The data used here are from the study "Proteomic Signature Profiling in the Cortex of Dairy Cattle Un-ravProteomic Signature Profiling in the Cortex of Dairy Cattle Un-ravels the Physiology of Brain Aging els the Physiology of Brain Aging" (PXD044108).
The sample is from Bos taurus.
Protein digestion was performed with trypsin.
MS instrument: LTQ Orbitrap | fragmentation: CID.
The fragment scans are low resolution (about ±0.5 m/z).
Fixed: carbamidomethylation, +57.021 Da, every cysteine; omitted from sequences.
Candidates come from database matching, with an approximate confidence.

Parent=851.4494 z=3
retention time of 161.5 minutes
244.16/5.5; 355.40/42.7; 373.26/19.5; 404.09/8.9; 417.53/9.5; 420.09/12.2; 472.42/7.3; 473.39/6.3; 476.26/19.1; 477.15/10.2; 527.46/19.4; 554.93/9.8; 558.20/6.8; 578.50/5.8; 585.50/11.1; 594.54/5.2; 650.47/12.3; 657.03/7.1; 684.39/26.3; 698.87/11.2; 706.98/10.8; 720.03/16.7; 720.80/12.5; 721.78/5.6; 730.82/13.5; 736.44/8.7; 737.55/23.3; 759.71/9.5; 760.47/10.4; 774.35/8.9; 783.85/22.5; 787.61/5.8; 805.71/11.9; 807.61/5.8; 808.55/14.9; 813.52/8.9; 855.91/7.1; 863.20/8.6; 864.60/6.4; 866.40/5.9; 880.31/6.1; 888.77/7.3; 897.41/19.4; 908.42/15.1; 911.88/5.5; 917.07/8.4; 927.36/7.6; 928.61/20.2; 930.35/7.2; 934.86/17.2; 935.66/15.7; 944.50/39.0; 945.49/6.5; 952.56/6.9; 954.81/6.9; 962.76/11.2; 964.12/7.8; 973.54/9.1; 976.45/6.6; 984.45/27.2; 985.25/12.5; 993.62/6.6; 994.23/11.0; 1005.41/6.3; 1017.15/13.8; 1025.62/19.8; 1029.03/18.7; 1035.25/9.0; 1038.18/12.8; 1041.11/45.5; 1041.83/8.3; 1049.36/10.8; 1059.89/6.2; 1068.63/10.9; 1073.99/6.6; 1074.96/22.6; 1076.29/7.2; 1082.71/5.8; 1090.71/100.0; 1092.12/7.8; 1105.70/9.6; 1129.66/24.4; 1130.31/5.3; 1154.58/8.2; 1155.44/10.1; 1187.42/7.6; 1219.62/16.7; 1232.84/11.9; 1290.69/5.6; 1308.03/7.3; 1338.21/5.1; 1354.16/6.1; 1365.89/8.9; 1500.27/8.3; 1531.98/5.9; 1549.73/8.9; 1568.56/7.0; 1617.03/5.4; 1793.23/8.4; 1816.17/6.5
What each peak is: 244.16 y2 +PK; 373.26 y3 +E; 472.42 y4 +V; 585.50 y5 +L; 684.39 y6 +V; 1365.89 y11; 897.41 y15^2+; 1035.25 y17^2+ +FE; 760.47 b6; 944.50 b8 +LA; 594.54 b10^2+ +DQ; 934.86 b15^2+; 984.45 b16^2+ +V; 1041.11 b17^2+ +L; 1090.71 b18^2+ +V; 952.56 y16-18^2+; 1155.44 b19^2+ or y19^2+; 945.49 b8 M+1
Top hit: LEQLFELADQYQYQVVLVEPK
Reliability: firm
Share of listed intensity explained: 30% | Protein: 2',3'-cyclic-nucleotide 3'-phosphodiesterase (CNP, P06623) | Location: 110-130 | Protein's organism: Bos taurus